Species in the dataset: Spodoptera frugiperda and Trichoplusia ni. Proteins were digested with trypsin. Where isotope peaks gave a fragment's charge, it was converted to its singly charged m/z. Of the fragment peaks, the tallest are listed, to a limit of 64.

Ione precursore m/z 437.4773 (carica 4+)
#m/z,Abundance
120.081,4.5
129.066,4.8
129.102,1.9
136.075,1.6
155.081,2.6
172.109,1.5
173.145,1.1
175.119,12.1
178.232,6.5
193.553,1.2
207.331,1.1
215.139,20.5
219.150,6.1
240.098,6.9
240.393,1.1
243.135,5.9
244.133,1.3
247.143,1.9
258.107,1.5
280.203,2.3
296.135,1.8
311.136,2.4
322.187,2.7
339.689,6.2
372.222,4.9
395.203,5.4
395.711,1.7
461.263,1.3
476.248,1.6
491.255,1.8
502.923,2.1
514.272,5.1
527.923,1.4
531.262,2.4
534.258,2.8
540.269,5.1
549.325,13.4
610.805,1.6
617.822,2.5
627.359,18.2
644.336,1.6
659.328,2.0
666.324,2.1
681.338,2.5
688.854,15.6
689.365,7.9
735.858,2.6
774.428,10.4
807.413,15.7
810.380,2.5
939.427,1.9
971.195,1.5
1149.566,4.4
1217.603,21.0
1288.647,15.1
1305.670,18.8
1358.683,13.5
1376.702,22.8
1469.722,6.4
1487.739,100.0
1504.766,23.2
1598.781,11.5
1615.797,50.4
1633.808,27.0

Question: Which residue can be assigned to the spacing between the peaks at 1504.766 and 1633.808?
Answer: Observed difference: 129.042. Matching residue: glutamate (E). Residue mass: 129.043.

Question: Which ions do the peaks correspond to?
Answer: 120.081 [immonium F] | 129.066 [AG internal] | 175.119 [y(1)] | 215.139 [a(2)] | 240.098 [EQ-18 internal] | 243.135 [b(2)] | 258.107 [EQ internal] | 339.689 [y(5)(2+)] | 395.203 [y(6)-18(2+)] | 461.263 [y(3)-17] | 531.262 [y(8)-17(2+)] | 549.325 [y(4)] | 617.822 [y(10)(2+)] | 644.336 [y(11)-18(2+)] | 688.854 [y(12)(2+)] | 807.413 [y(6)] | 1217.603 [y(10)-17] | 1288.647 [y(11)-17] | 1305.670 [y(11)] | 1376.702 [y(12)] | 1487.739 [y(13)-17] | 1504.766 [y(13)] | 1615.797 [y(14)-18] | 1633.808 [y(14)]

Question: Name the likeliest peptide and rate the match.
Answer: LEQAAGVRDEEAFRR
Chance of being right: 0.99

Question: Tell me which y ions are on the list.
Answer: y1, y4, y5, y6, y10, y11, y12, y13 and y14.

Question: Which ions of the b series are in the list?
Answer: b2.

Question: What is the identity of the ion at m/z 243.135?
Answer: m/z 243.135 is assigned as b(2), that is, the first 2 residues (LE), charge 1+.

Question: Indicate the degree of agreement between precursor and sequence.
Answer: The calculated m/z is 437.4775, so the error is -0.5 ppm.